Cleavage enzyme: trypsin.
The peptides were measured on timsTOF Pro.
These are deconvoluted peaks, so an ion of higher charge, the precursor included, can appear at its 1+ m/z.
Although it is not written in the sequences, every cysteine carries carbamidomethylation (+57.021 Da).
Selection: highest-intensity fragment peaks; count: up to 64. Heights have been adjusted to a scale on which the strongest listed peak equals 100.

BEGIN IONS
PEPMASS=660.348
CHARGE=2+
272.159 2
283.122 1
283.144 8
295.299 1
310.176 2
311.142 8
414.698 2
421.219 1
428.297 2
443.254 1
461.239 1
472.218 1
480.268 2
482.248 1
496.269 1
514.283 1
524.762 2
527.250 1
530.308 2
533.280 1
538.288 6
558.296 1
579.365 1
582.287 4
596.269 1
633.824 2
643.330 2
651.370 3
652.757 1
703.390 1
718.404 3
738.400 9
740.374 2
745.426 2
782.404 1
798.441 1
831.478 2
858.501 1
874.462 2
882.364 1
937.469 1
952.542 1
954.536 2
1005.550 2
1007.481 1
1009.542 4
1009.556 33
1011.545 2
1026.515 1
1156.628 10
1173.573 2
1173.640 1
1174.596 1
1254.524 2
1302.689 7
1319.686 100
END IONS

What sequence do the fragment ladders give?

In neutral form, the 2+ precursor at m/z 660.348 has a mass of 1318.681 Da.

Take water plus a proton (19.018) as the start and read the y series from the C-terminus:
y2 310.176: +291.158 = a gap that fits K + Y (order open)
y4 538.288: +228.112 = a gap that fits D + L/I, or E + V, or M + P (order open)
y5 651.370: +113.082 = L/I
y6 738.400: +87.030 = S
y(n) 952.542: +214.142 = a gap that fits L/I + T (order open)
y(n) 1009.556: +57.014 = G
y(n) 1156.628: +147.072 = F
From the end of the y ladder to the whole peptide (MH+): 163.06 = Y

b series read N-terminus first; origin at a proton (1.007):
b2 311.142: +310.135 = a gap that fits F + Y (order open)
b4 582.287: +271.145 = a gap that fits D + R (order open)
b6 782.404: +200.117 = a gap that fits L/I + S, or T + V (order open)
b(n) 1173.573: +391.169 = residues not identified by this step
Going from the last b ion to the whole peptide (MH+ minus water): 128.11 = K

b 1173.573 plus y 310.176 differs from the neutral mass plus two protons by 163.05 = Y

These singly charged ions give only part of the sequence: YFG[214.142]SL[228.112]YK. Mass does not tell L from I, so L stands for either.

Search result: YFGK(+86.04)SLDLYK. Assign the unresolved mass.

The gap of 214.142 is K(+86.04), calculated 214.132.
The gap of 228.112 is DL, calculated 228.111.
Its calculated mass is 1318.681 Da, and the precursor gives 1318.681.

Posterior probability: 90%
Fragment matches: 310.176 y2+ | 538.288 y4+ | 651.370 y5+ | 738.400 y6+ | 952.542 y7+ | 1009.556 y8+ | 1156.628 y9+ | 311.142 b2+ | 582.287 b4+ | 782.404 b6+ | 1173.573 b9+ | 496.269 y8-H2O++ | 283.144 a2+ | 1319.686 prec+